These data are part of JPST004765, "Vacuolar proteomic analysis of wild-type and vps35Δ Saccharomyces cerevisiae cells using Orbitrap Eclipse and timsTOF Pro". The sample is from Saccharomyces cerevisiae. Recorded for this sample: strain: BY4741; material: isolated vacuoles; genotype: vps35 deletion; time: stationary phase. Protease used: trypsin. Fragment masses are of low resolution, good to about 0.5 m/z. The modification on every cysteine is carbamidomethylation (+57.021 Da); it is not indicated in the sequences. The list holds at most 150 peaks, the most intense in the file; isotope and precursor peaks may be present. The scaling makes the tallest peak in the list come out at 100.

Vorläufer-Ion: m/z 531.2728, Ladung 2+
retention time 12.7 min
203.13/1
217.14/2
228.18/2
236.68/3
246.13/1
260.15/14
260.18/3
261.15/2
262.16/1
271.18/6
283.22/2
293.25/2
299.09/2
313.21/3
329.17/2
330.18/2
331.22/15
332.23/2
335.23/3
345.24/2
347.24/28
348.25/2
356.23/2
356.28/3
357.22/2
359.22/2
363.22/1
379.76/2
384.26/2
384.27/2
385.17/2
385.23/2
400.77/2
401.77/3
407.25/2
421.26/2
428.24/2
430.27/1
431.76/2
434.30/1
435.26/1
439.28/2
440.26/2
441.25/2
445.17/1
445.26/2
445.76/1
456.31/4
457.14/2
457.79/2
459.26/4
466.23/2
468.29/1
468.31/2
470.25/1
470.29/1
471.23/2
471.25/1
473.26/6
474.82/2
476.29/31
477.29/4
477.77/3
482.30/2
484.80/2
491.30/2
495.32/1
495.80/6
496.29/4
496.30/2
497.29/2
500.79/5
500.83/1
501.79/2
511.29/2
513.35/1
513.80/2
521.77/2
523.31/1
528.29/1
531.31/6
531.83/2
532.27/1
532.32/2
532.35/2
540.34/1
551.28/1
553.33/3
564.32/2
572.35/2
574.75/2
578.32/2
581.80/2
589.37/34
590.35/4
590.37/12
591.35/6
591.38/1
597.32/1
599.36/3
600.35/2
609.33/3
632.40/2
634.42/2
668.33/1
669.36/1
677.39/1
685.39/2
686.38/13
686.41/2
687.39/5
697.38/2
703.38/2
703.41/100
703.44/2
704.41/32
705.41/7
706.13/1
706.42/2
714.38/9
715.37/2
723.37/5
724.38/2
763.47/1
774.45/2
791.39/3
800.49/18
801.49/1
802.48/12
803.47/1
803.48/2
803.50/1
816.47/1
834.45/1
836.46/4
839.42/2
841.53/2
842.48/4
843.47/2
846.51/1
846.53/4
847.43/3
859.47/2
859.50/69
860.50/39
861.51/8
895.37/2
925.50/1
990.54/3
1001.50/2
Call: AMGVNLETAR (prob. 99%)
Formula: C43H76N14O15S
Explained intensity: 54%
Species: Saccharomyces cerevisiae
Specificity: one end was not made by the enzyme
Ions assigned: y6 (703.41), y8 (859.50), y8 M+1 (860.50), y5 (589.37), y4 (476.29), y3 (347.24), a4 (331.22), b3 (260.15), y6-NH3 (686.38), y7 (802.48), b5 (473.26), b5-NH3 (456.31), y8-NH3 (842.48), y4 M+1 (477.29), y5 M+1 (590.35), y4-NH3 (459.26), y9 (990.54), a5 (445.26), b7-H2O (697.38), b4 (359.22), y8-H2O (841.53), y8-NH3 M+1 (843.47), y7 M+1 (803.47)